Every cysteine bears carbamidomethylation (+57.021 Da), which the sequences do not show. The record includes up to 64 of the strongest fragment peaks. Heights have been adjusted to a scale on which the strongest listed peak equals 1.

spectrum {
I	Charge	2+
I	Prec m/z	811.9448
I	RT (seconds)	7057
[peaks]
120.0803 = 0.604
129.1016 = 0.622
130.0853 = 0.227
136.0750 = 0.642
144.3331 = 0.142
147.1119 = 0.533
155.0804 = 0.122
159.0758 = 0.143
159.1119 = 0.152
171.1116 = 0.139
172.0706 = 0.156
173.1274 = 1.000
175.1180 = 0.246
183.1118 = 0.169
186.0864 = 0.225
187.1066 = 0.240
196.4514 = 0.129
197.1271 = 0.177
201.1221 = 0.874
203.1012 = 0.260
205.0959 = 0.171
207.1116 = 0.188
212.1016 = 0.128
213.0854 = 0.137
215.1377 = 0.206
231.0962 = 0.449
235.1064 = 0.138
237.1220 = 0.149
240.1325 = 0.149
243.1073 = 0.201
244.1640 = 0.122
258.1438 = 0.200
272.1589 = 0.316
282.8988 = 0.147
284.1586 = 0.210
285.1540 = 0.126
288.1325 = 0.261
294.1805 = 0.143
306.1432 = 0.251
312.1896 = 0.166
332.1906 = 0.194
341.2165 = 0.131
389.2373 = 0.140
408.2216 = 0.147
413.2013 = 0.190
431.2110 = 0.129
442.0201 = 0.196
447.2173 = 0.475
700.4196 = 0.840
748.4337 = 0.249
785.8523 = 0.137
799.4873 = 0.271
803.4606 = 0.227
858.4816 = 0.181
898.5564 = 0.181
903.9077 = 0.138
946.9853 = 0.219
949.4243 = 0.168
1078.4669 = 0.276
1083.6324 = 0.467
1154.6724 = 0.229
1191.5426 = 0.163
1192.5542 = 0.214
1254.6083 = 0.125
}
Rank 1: FGTYAGQVVPTILEK - confident
Modified residues: none
Chemical formula: C76H119N17O22
Calculated monoisotopic mass: 1621.8716 Da
Share of listed intensity explained: 37%
From protein: Cytoskeleton associated protein 5 (CKAP5, A0A671X8D2)
Location: 354-368
Species: Sparus aurata
Precursor neutral mass: 1621.875 Da
Residues whose order the peaks leave open: F1-G2, G6-Q7, P10-I12, L13-E14
Fragment annotation:
700.4196	y6
136.0750	immonium Y
129.1016	y1-H2O
120.0803	immonium F
147.1119	y1
1083.6324	y10
799.4873	y7
288.1325	b3-H2O
306.1432	b3
1154.6724	y11
130.0853	y1-NH3
258.1438	y2-H2O
898.5564	y8
205.0959	b2
312.1896	internal-PTI
294.1805	internal-PTI-H2O
389.2373	y3
285.1540	internal-GQV

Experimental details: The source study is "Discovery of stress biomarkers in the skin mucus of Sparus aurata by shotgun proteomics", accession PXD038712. The analysed material came from Sparus aurata. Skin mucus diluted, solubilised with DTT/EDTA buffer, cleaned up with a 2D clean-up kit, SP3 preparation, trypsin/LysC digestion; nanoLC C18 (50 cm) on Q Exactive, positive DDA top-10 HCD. Experimental condition: material: skin mucus; treatment: repeated net-handling. Digestion was done with trypsin. Tandem mass spectra were obtained on Q Exactive.